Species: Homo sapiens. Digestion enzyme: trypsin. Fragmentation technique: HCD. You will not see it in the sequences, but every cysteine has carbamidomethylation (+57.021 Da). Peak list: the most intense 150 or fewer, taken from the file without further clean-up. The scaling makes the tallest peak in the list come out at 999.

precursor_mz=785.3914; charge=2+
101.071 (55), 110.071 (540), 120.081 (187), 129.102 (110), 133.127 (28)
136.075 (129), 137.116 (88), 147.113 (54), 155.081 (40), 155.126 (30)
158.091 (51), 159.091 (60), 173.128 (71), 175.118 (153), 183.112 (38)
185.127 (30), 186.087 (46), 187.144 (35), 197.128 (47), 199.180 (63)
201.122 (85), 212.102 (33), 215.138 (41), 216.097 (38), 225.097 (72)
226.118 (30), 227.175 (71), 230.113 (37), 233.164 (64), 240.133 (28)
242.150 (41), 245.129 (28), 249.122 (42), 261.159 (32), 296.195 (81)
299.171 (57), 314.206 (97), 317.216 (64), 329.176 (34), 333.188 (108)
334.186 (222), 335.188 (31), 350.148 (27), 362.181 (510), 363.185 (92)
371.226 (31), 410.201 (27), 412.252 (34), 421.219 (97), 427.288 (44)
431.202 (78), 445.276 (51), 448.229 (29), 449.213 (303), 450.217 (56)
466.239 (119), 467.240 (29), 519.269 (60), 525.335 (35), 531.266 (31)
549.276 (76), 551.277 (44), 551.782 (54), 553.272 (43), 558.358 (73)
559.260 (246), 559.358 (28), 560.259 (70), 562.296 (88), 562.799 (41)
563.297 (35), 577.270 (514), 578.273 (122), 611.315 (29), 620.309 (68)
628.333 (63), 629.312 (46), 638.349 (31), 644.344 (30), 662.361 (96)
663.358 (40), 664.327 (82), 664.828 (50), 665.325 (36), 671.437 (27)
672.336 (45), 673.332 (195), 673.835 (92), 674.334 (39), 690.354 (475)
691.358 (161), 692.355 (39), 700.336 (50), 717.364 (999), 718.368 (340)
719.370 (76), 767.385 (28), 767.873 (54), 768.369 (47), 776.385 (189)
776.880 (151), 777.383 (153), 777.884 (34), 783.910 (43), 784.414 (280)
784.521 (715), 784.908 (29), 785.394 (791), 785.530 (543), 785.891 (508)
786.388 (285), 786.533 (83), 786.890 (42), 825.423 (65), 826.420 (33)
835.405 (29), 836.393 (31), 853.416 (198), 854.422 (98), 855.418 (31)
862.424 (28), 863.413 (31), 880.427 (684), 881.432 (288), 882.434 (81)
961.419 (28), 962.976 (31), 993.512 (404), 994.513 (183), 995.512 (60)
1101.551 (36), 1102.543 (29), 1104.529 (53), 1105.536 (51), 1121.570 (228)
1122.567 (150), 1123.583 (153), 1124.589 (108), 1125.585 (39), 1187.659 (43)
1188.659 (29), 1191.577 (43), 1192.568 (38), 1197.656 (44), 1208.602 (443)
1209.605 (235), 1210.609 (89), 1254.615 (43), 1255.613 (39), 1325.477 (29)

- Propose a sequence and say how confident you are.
  [Gln->pyro-Glu]-QLHSQLYPTWSAR
Certainty: 99%

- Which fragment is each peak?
  imm Q at 101.071, imm H at 110.071, imm Y at 136.075, y1-NH3+ at 158.091, imm W at 159.091, y1+ at 175.118, a2+ at 197.128, SQ internal at 216.097, HS internal at 225.097, QL internal at 242.150, y3+ at 333.188, a3+ at 334.186, a3+ M+1 at 335.188, b3+ at 362.181, b3+ M+1 at 363.185, a4+ at 421.219, b4-H2O+ at 431.202, b4+ at 449.213, b4+ M+1 at 450.217, LHSQ internal at 466.239, LHSQ internal M+1 at 467.240, y4+ at 519.269, a5+ at 549.276, b5-H2O+ at 559.260, b5-H2O+ M+1 at 560.259, b5+ at 577.270, b5+ M+1 at 578.273, y5+ at 620.309, a6+ at 662.361, a6+ M+1 at 663.358, y11-H2O++ at 664.327, y11-H2O++ M+1 at 664.828, y11-H2O++ M+2 at 665.325, y11++ at 673.332, y11++ M+1 at 673.835, y11++ M+2 at 674.334, b6+ at 690.354, b6+ M+1 at 691.358, b6+ M+2 at 692.355, y6-NH3+ at 700.336, y6+ at 717.364, y6+ M+1 at 718.368, y6+ M+2 at 719.370, parent-H2O++ at 776.385, parent-H2O++ M+1 at 776.880, parent-H2O++ M+2 at 777.383, parent-H2O++ M+3 at 777.884, parent++ at 785.394, parent++ M+1 at 785.891, parent++ M+2 at 786.388, parent++ M+3 at 786.890, a7+ at 825.423, a7+ M+1 at 826.420, b7-H2O+ at 835.405, b7-NH3+ at 836.393, b7+ at 853.416, b7+ M+1 at 854.422, b7+ M+2 at 855.418, y7-H2O+ at 862.424, y7+ at 880.427, y7+ M+1 at 881.432, y7+ M+2 at 882.434, y8+ at 993.512, y8+ M+1 at 994.513, y8+ M+2 at 995.512, y9+ at 1121.570, y9+ M+1 at 1122.567, y10-NH3+ at 1191.577, y10+ at 1208.602, y10+ M+1 at 1209.605, y10+ M+2 at 1210.609

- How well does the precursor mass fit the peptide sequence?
  The deviation from the calculated m/z of 785.3941 is -3.4 ppm.

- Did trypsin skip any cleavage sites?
  None were missed.